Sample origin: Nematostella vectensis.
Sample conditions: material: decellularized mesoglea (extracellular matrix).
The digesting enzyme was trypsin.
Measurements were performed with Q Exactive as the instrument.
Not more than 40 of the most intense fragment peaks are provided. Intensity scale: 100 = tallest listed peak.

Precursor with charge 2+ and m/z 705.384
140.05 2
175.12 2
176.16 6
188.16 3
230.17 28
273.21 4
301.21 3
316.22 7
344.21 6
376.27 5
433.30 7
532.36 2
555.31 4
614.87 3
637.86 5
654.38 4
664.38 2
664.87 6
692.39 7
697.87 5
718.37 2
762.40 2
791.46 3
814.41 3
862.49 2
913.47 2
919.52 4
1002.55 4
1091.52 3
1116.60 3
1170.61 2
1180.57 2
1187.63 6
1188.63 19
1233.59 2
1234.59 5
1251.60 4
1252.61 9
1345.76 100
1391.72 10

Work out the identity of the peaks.
376.27: y1 +K[+229.1629], 433.30: y2 +G, 532.36: y3 +V, 692.39: y4 +C[+57.0215], 791.46: y5 +V, 862.49: y6 +A, 919.52: y7 +G, 344.21: b1 +[+229.1629]-N, 718.37: b5, 1002.55: y8-CH4SO, 555.31: b4-CH4SO, 654.38: b5-CH4SO, 814.41: b6-CH4SO, 913.47: b7-CH4SO, 316.22: a1, 230.17: cleaved tag

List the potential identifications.
- [+229.1629]-NM[+15.9949]GAVC[+57.0215]VGK[+229.1629] (0.99)

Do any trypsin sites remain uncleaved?
No.